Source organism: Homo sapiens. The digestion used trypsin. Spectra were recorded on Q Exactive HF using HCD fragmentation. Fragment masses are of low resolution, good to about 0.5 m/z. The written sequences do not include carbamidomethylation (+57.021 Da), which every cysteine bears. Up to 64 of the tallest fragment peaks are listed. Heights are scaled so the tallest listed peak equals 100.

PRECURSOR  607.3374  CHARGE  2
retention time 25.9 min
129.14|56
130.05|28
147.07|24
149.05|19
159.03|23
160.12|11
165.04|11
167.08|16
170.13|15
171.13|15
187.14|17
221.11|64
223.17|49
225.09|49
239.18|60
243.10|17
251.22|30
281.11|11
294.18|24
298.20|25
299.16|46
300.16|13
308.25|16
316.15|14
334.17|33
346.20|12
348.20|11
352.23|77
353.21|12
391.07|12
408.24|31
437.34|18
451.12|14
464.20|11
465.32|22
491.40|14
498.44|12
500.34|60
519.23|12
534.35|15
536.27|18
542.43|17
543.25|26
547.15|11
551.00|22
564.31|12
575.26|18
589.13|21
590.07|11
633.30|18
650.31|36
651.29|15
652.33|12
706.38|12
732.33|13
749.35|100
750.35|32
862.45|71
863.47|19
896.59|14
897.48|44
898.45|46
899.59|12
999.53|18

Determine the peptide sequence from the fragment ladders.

The precursor appears at m/z 607.3374 with charge 2+; its neutral mass is 1212.660 Da.

Reading from the C-terminal end, the y series starts at water plus a proton (19.018):
y1 147.07: +128.05 = K/Q
y2 294.18: +147.11 = F
y3 408.24: +114.06 = N
y4 536.27: +128.03 = K/Q
y5 650.31: +114.04 = N
y6 749.35: +99.04 = V
y7 862.45: +113.10 = L/I
y8 999.53: +137.08 = H
End of the y ladder to MH+: 214.14 = a mass that would fit D + V, or L/I + T

b ions, from the N-terminus, starting at a proton (1.007):
b ion 352.23: +351.22 = a gap that this step does not resolve
b ion 465.32: +113.09 = L/I
b ion 564.31: +98.99 = V

What the steps support is <gap 214.14>HLVN(K/Q)NF(K/Q); they leave the rest open. Each L may be isoleucine.

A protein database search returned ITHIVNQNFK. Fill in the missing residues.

214.14: IT, 214.132 by calculation
Its calculated mass is 1212.662 Da, and the precursor gives 1212.660.

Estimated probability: 99%
Peak assignments: 147.07 y1 | 294.18 y2 | 408.24 y3 | 536.27 y4 | 650.31 y5 | 749.35 y6 | 862.45 y7 | 999.53 y8 | 500.34 y8^2 | 551.00 y9^2 | 352.23 b3 | 465.32 b4 | 564.31 b5 | 129.14 y1-H2O | 519.23 y4-NH3 | 633.30 y5-NH3 | 732.33 y6-NH3 | 334.17 b3-H2O | 187.14 a2 | 437.34 a4 | 353.21 b3+i | 651.29 y5+i | 750.35 y6+i | 863.47 y7+i